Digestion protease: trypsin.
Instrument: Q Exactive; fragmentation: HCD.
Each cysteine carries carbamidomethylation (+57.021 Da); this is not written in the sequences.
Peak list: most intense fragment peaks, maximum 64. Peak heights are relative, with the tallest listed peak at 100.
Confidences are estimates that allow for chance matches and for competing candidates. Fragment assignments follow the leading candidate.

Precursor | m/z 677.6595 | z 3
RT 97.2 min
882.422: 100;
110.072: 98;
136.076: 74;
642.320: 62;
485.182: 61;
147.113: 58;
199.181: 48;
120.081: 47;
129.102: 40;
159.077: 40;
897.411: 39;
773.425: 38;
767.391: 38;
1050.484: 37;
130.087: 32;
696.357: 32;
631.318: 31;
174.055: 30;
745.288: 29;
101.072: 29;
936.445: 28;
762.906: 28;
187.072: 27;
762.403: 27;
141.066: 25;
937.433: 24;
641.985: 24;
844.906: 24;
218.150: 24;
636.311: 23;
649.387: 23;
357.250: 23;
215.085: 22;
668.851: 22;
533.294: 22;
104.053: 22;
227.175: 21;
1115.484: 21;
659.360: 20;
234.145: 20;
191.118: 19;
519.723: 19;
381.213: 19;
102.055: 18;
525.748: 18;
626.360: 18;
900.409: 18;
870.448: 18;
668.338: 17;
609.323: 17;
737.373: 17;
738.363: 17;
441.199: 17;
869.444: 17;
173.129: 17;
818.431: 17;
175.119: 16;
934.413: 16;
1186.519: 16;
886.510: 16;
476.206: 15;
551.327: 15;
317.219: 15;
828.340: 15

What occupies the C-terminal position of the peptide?
Lysine (K).

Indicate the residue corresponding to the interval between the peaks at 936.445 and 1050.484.
The spacing of 114.039 matches asparagine (N), whose residue mass is 114.043.

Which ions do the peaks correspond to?
882.422 y8 | 110.072 imm. H | 136.076 imm. Y | 147.113 y1 | 199.181 a2 | 129.102 y1-H2O | 767.391 y7 | 1050.484 b9 | 130.087 y1-NH3 | 696.357 y6 | 101.072 imm. Q | 936.445 b8 | 533.294 y5 | 227.175 b2 | 102.055 imm. E | 525.748 b9 2+ | 317.219 y3

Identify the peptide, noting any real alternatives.
LLDAHEEQNVDAYTDAVK 99%